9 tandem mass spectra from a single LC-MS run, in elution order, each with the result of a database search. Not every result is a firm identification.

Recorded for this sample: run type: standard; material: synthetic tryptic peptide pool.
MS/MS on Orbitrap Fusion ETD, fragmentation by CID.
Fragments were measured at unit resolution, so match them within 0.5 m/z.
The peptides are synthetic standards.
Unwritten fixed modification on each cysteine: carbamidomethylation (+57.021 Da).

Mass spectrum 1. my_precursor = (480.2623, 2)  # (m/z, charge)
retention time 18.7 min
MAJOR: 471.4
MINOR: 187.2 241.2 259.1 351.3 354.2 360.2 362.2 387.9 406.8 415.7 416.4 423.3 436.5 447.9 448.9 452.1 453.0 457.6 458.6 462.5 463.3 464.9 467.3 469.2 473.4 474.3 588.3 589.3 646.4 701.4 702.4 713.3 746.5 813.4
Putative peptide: no peptide assigned

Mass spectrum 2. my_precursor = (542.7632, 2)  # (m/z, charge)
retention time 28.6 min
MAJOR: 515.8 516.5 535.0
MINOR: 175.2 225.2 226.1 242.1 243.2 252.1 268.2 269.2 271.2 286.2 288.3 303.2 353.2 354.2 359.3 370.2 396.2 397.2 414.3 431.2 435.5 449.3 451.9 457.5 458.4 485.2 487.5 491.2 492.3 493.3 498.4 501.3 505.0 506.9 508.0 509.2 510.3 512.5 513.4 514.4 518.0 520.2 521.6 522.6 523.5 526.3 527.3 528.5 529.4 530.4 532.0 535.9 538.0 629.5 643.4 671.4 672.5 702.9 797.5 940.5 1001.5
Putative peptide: no confident match

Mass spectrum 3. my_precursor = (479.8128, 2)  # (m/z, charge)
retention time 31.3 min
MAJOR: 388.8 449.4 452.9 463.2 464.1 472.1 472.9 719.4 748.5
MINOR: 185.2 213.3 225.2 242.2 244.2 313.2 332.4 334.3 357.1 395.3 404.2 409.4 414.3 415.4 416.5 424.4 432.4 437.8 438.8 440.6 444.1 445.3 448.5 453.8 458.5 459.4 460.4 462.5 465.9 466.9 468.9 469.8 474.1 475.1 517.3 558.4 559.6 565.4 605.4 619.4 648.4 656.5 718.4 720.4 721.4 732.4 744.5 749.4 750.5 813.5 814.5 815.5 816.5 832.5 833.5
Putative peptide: not identified

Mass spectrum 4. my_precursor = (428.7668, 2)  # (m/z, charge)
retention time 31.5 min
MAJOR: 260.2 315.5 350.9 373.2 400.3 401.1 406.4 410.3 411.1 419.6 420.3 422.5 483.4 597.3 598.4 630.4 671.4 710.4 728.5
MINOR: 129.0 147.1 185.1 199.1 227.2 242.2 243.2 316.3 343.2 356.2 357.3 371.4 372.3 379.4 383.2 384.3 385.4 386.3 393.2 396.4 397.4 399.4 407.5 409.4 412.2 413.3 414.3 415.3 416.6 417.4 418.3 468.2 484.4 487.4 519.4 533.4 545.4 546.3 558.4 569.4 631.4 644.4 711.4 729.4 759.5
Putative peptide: none found

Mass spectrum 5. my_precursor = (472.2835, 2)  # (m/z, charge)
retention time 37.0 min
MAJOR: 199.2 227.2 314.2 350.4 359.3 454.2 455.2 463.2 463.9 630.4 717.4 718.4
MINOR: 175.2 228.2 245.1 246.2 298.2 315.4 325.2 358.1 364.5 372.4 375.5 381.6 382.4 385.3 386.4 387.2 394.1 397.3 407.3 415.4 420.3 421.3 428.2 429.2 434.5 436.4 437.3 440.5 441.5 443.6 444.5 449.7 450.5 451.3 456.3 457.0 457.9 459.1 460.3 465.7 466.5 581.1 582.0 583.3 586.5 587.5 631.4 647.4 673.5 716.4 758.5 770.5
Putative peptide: no confident match

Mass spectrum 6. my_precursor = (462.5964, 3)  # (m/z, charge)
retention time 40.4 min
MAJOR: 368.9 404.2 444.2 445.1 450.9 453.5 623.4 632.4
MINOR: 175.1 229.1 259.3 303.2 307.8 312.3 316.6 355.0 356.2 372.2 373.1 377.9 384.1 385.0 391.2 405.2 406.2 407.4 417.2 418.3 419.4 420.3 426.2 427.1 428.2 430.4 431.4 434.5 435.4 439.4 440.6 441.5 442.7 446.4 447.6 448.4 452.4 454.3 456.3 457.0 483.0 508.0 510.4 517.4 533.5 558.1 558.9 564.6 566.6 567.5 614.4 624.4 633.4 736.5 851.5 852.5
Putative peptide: EELRLLDLTQR 95%
Mods: none
Peak labels: {"175.1": "y1", "303.2": "y2", "404.2": "y3", "517.4": "y4", "632.4": "y5", "316.6": "y5++", "373.1": "y6++", "508.0": "y8++", "564.6": "y9++", "372.2": "b3", "377.9": "b6++", "510.4": "b4-H2O", "623.4": "b5-H2O", "312.3": "b5-H2O++", "736.5": "b6-H2O", "368.9": "b6-H2O++", "851.5": "b7-H2O", "426.2": "b7-H2O++", "483.0": "b8-H2O++", "533.5": "b9-H2O++", "405.2": "y3 iso1", "624.4": "b5-H2O iso1", "633.4": "y5 iso1", "852.5": "b7-H2O iso1"}

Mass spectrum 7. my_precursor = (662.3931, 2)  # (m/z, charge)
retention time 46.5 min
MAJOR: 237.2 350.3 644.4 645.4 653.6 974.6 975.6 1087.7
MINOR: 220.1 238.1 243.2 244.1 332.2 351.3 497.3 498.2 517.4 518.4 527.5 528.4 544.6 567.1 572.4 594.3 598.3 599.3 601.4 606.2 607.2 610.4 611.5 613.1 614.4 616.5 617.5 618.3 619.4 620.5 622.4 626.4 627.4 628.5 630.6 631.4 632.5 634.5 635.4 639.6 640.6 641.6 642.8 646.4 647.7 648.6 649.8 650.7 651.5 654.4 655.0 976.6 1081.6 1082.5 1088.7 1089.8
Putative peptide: VHIPESILIFR 25%
Peak labels: {"974.6": "y8", "1087.7": "y9", "613.1": "y10++", "237.2": "b2", "350.3": "b3", "644.4": "y5-NH3", "332.2": "b3-H2O", "645.4": "b6-H2O", "653.6": "parent-H2O++", "351.3": "b3 iso1", "646.4": "b6-H2O iso1", "975.6": "y8 iso1", "1088.7": "y9 iso1"}

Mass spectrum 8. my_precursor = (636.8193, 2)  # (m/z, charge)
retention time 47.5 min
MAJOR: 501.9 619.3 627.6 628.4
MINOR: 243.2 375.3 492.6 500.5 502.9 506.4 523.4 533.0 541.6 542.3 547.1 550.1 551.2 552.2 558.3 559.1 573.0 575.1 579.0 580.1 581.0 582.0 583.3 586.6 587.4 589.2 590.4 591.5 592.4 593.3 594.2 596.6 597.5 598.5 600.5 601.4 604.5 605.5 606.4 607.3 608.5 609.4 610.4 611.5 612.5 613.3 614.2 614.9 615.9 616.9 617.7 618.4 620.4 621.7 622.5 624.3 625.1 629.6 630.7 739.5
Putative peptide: no confident match

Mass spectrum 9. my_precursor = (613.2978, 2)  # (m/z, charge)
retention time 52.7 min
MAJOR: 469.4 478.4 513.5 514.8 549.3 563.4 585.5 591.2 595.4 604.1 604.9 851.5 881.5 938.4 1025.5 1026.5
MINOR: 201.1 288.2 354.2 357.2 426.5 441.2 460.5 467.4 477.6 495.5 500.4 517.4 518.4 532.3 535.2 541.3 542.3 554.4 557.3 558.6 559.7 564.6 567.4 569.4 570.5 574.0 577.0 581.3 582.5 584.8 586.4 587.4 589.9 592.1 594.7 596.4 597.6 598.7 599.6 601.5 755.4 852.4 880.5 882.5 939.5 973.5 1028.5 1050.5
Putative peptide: unassigned